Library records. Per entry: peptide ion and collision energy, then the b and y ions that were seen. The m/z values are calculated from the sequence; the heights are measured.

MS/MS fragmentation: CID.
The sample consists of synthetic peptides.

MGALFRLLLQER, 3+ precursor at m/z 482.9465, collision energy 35
189.0692  3 (b_2)
260.1064  5 (b_3)
373.1904  2 (b_4)
432.2201  3 (y_3)
451.7677  3 (b_8++)
464.2903  2 (y_7++)
508.3097  1 (b_9++)
537.8246  13 (y_8++)
545.3042  7 (y_4)
594.3666  10 (y_9++)
629.8851  12 (y_10++)
658.3882  100 (y_5)

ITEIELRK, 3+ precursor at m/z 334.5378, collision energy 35
208.6526  5 (y_3++)
215.1390  7 (b_2)
394.2372  39 (y_6++)
416.2980  3 (y_3)
444.7611  100 (y_7++)
545.3406  1 (y_4)
658.4246  1 (y_5)

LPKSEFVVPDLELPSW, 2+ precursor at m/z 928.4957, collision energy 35
292.1292  2 (y_2)
389.1819  31 (y_3)
502.2660  8 (y_4)
555.3137  2 (b_5)
677.8663  1 (b_12++)
702.3821  4 (b_6)
734.4083  3 (b_13++)
744.3926  3 (y_6)
782.9347  2 (b_14++)
801.4505  29 (b_7)
826.4507  4 (b_15++)
900.5189  100 (b_8)
956.4724  97 (y_8)
997.5717  2 (b_9)
1055.5408  26 (y_9)
1112.5986  7 (b_10)
1154.6093  2 (y_10)
1225.6827  6 (b_11)
1301.6776  1 (y_11)
1354.7253  11 (b_12)
1467.8093  63 (b_13)

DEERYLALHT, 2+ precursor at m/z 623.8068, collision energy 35
257.1244  12 (y_2)
370.2085  4 (y_3)
437.2507  4 (y_7++)
441.2456  6 (y_4)
495.7482  2 (b_8++)
501.7720  31 (y_8++)
530.2205  4 (b_4)
554.3297  4 (y_5)
564.2776  98 (b_9++)
566.2933  31 (y_9++)
693.2839  4 (b_5)
717.3930  4 (y_6)
806.3679  12 (b_6)
877.4050  23 (b_7)
990.4891  100 (b_8)

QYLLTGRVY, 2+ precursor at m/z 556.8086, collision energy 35
182.0812  24 (y_1)
247.6397  10 (y_4++)
281.1496  7 (y_2)
292.1292  12 (b_2)
354.7056  5 (y_6++)
405.2133  20 (b_3)
411.2476  7 (y_7++)
416.7374  7 (b_7++)
437.2507  7 (y_3)
466.2716  46 (b_8++)
492.7793  10 (y_8++)
494.2722  66 (y_4)
518.2973  32 (b_4)
595.3198  100 (y_5)
619.3450  15 (b_5)
676.3665  5 (b_6)
708.4039  51 (y_6)
821.4880  32 (y_7)
832.4676  7 (b_7)
931.5359  12 (b_8)